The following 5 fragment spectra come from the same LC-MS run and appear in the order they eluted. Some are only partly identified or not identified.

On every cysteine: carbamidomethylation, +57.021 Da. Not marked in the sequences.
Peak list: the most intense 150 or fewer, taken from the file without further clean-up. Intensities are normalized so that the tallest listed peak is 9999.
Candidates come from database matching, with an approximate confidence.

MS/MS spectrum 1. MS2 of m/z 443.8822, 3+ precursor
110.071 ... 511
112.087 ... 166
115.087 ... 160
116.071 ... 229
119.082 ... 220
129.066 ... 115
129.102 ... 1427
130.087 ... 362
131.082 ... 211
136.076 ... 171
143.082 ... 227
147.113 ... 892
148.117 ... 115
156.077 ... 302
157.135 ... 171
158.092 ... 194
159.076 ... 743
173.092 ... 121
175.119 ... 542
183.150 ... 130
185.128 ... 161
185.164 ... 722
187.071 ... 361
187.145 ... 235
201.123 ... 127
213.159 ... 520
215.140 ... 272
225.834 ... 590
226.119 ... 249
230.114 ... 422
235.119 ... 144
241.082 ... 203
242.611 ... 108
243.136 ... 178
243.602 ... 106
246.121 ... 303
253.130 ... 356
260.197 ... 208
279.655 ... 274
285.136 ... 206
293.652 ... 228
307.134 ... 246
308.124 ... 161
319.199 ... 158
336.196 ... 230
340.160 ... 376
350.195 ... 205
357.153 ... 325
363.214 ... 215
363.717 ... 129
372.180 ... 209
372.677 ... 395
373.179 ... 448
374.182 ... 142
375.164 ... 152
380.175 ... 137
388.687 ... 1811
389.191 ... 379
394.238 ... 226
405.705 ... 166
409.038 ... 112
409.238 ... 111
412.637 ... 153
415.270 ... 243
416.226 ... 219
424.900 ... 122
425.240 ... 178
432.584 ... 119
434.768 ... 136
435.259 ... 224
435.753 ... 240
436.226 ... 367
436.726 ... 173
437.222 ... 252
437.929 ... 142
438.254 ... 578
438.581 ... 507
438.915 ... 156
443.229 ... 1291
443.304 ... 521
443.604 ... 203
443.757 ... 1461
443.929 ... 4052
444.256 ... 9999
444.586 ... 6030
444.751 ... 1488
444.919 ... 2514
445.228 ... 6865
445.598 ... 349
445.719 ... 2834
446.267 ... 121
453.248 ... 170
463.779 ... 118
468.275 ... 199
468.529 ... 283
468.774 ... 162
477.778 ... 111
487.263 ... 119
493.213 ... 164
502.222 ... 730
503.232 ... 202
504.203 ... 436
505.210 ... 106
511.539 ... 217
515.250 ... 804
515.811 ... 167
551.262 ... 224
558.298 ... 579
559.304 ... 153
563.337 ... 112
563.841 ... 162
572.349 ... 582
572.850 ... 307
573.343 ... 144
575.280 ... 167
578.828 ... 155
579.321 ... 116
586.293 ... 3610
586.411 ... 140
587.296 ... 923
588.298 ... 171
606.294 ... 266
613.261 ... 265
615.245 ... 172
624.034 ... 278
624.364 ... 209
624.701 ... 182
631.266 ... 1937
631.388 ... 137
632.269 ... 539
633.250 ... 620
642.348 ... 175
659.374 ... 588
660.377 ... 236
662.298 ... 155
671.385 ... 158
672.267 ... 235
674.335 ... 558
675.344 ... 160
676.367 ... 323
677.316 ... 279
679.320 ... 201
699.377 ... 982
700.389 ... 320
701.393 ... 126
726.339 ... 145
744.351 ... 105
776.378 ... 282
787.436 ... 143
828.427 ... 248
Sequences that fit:
#1 SRAEAALEEES[-18.0106]R, tentative
#2 SRAEAALEEE[-18.0106]SR, doubtful
#3 SRAEAALEE[-18.0106]ESR, doubtful
The fragments leave the site open.
Precursor neutral mass: 1328.625 Da
Marked peaks, assuming the first:
y1	175.119
y3	373.179
y4	502.222
y5	631.266
y6	744.351
y6²⁺	372.677
b3²⁺	158.092
b5	515.250
b6	586.293
b6²⁺	293.652
b7	699.377
b7²⁺	350.195
b8	828.427
y4-H2O²⁺	242.611
y5-H2O	613.261
y5-H2O²⁺	307.134
y6-H2O	726.339
b6-NH3²⁺	285.136
b8-H2O²⁺	405.705
a5	487.263
a6	558.298
a7	671.385
immonium R-NH3	112.087
y3 M+1	374.182
a6 M+1	559.304
b6 M+1	587.296
b6 M+2	588.298
y5 M+1	632.269

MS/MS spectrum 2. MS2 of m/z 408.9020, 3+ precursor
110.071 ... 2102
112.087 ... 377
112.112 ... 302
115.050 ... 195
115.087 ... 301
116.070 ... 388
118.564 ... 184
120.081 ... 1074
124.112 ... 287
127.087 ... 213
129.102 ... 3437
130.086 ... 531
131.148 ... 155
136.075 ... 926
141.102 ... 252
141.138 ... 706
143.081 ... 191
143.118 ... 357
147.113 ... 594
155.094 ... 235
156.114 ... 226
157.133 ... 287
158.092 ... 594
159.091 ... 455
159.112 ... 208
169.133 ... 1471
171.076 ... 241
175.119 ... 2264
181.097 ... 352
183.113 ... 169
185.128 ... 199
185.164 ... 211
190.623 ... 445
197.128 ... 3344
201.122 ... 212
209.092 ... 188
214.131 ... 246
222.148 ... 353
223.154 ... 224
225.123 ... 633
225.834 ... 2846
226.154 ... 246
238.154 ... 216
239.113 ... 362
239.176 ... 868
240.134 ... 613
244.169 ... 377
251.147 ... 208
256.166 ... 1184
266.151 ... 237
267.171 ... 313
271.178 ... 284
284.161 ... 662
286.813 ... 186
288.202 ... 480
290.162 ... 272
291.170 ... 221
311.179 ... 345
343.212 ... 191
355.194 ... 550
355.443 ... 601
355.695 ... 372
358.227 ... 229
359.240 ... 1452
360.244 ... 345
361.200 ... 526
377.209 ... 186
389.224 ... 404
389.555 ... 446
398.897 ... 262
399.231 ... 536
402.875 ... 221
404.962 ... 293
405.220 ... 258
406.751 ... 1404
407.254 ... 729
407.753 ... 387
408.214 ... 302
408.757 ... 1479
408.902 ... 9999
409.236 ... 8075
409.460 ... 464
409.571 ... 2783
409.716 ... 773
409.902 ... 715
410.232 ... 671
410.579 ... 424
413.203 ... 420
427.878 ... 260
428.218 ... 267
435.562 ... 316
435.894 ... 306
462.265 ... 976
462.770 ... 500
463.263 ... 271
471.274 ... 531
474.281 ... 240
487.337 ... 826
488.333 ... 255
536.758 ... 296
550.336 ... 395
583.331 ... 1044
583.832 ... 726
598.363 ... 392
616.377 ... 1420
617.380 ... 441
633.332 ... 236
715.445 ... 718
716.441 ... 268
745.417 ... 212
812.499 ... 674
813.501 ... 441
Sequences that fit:
#1 ST[-18.0106]LEPVEKALR, tentative
#2 S[-18.0106]TLEPVEKALR, tentative
The fragments leave the site open.
Precursor neutral mass: 1223.684 Da
Marked peaks, assuming the first:
y1	175.119
y2	288.202
y3	359.240
y4	487.337
y4²⁺	244.169
y5	616.377
y6	715.445
y6²⁺	358.227
y7	812.499
y7²⁺	406.751
y8²⁺	471.274
b2	171.076
b3	284.161
b4	413.203
y1-NH3	158.092
y2-NH3	271.178
y5-H2O	598.363
y8-H2O²⁺	462.265
b3-H2O	266.151
a2	143.081
a3	256.166
precursor³⁺	408.902
immonium R-NH3	112.087
y3 M+1	360.244
y7²⁺ M+1	407.254
y7²⁺ M+2	407.753
precursor³⁺ M+1	409.236
precursor³⁺ M+2	409.571
precursor³⁺ M+3	409.902
y8-H2O²⁺ M+1	462.770
y5 M+1	617.380
y7 M+1	813.501

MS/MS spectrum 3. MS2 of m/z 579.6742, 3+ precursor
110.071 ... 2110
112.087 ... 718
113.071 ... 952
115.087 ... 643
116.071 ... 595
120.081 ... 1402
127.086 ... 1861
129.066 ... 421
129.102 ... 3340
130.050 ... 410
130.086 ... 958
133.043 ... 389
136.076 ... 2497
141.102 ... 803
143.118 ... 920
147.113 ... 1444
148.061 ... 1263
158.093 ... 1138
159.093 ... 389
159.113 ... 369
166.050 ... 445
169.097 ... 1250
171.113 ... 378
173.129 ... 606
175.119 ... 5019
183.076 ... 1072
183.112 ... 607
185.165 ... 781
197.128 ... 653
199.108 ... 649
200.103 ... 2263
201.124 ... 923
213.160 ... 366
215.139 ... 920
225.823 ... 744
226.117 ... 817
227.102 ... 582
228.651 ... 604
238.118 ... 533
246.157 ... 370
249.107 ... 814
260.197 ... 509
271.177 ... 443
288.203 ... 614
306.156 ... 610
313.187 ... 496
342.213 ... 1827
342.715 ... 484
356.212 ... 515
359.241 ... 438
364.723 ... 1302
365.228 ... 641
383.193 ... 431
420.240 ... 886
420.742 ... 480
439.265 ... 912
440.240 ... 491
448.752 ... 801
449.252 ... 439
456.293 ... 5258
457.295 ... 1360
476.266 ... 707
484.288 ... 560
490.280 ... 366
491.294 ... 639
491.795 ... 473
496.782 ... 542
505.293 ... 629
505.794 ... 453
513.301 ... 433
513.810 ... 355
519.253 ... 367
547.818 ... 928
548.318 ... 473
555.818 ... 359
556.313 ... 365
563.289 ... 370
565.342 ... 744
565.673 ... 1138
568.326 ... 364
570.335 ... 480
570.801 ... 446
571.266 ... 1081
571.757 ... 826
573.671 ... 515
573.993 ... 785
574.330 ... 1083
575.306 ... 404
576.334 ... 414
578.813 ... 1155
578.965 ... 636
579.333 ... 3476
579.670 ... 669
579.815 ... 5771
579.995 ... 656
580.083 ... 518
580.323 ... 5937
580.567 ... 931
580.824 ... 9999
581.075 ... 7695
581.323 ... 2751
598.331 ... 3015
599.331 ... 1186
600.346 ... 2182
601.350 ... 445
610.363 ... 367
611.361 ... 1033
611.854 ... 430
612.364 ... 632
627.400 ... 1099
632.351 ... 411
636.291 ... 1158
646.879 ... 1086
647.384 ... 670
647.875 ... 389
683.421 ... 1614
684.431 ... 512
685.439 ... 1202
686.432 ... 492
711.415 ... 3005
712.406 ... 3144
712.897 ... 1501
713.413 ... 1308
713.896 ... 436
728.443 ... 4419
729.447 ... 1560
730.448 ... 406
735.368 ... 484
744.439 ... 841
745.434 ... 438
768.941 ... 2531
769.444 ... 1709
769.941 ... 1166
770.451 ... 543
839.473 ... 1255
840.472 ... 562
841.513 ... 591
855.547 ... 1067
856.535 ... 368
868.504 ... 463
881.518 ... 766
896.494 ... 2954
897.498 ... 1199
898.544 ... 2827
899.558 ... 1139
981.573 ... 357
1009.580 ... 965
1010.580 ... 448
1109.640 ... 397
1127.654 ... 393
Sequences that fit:
#1 VLRDNIQGITK[+43.0058]PAIR, fairly confident
Modified residues: carbamylation on K11; Molecular formula: C75H133N25O22; Calculated mass: 1736.0057 Da; Intensity explained: 36%; Cleavages seen: 12 of 14; Precursor neutral mass: 1736.001 Da; Stretches of unproven order: V1-L2, R3-D4
Marked peaks:
y1	175.119
y2	288.203
y3	359.241
y4	456.293
y4²⁺	228.651
y5	627.400
y6	728.443
y6²⁺	364.723
y8	898.544
y9²⁺	513.810
b2	213.160
b4	484.288
b5	598.331
b6	711.415
b6²⁺	356.212
b7	839.473
b7²⁺	420.240
b8	896.494
b8²⁺	448.752
b9	1009.580
b9²⁺	505.293
b10²⁺	555.818
y1-NH3	158.093
y2-NH3	271.177
y3-NH3	342.213
y4-NH3	439.265
y5-NH3	610.363
y8-NH3	881.518
b8-NH3²⁺	440.240
b9-NH3²⁺	496.782
a2	185.165
a5	570.335
a6	683.421
a8	868.504
precursor-H2O³⁺	573.671
internal-PA-CO	141.102
internal-GI-CO	143.118
internal-PA	169.097
internal-GI	171.113
internal-IT-H2O	197.128
internal-IT	215.139
immonium R-NH3	112.087
y6²⁺ M+1	365.228
b7²⁺ M+1	420.742
b8²⁺ M+1	449.252
y4 M+1	457.295
b9²⁺ M+1	505.794
b5 M+1	599.331
a6 M+1	684.431
y6 M+1	729.447
y6 M+2	730.448
b7 M+1	840.472
b8 M+1	897.498
b9 M+1	1010.580

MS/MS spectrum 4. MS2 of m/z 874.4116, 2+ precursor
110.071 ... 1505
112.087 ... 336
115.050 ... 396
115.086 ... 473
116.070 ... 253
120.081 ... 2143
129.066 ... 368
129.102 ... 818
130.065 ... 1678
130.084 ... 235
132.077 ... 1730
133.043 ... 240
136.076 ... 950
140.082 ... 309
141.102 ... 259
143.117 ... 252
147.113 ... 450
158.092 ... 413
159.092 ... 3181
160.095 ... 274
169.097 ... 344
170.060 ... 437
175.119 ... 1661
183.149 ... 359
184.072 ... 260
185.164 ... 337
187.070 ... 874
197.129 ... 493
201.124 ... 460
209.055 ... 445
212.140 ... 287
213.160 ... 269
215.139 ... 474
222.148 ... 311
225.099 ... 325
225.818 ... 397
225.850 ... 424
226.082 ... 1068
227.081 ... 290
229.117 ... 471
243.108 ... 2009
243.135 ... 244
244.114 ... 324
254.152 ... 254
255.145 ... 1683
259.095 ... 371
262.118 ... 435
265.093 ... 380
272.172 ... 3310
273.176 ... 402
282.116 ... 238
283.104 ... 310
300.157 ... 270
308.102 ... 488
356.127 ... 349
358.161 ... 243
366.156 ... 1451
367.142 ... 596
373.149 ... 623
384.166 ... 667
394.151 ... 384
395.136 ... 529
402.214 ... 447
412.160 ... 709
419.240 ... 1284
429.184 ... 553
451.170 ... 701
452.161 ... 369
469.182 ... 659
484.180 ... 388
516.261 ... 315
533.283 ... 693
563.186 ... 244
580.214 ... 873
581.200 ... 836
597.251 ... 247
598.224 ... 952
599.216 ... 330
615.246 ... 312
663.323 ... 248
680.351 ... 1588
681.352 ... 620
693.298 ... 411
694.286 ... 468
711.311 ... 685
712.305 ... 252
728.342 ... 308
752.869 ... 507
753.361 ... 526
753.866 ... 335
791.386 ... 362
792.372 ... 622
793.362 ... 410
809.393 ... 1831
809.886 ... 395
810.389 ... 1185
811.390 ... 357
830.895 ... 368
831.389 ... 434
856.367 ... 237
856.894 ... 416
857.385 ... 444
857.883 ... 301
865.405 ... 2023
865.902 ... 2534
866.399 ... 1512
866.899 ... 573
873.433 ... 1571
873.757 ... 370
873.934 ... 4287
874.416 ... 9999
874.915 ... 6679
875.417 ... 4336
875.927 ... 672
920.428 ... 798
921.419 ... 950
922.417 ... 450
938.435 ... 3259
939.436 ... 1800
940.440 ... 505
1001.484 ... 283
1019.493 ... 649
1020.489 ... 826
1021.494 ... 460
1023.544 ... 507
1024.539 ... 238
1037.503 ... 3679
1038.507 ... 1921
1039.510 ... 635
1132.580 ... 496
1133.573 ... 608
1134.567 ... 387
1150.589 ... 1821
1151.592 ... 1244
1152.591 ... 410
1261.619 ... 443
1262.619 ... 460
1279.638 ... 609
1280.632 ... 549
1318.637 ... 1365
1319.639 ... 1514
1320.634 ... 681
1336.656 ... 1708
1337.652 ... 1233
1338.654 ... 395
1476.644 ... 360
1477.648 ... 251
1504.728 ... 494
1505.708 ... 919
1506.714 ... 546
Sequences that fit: unknown
Precursor neutral mass: 1746.809 Da

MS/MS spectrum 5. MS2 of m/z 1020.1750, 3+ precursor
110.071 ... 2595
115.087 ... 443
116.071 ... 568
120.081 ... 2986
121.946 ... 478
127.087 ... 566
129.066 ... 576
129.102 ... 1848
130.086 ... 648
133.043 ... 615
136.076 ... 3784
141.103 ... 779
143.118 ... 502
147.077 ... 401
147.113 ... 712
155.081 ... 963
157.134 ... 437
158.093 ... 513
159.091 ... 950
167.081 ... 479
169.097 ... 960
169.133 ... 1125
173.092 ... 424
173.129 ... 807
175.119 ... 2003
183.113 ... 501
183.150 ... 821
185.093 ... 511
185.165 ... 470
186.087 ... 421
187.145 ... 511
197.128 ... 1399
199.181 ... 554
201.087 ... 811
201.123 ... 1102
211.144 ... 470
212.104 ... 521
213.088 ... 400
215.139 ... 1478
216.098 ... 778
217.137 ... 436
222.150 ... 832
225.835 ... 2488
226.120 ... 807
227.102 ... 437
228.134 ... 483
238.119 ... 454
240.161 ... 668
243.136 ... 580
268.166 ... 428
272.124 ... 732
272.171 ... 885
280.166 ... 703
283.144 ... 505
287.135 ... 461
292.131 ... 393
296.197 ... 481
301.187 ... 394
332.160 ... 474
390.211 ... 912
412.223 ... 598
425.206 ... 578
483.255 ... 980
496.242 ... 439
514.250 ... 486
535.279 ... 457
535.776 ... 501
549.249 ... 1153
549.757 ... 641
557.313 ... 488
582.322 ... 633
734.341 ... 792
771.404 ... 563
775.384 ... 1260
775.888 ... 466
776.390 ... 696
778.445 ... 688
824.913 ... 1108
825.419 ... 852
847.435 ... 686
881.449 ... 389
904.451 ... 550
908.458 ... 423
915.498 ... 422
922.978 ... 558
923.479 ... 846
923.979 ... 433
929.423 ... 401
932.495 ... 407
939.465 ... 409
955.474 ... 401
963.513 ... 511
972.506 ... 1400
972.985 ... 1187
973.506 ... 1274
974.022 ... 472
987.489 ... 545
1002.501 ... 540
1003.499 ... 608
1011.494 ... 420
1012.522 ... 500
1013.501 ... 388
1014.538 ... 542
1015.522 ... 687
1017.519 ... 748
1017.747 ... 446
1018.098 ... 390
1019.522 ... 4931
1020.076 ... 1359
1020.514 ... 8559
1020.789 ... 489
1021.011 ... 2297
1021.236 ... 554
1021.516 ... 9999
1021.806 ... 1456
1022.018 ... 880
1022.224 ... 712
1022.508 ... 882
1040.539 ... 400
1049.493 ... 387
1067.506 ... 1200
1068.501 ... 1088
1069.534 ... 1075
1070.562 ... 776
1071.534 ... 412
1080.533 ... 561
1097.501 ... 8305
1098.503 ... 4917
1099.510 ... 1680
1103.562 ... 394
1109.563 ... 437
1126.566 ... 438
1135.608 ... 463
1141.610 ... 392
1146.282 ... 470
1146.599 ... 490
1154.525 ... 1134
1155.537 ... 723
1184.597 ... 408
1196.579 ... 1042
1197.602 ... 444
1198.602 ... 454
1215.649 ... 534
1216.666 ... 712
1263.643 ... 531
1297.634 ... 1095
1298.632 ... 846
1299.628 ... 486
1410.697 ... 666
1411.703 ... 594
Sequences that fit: not identified
Precursor neutral mass: 3057.503 Da

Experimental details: The sample material stems from Homo sapiens. The sample: strain: Expi293F; material: purified recombinant PBAF complex bound to acetylated nucleosome; treatment: DSS cross-linking with ADP-BeF3. Enzyme used for proteolysis: trypsin. How were the spectra acquired? On Q Exactive, using HCD.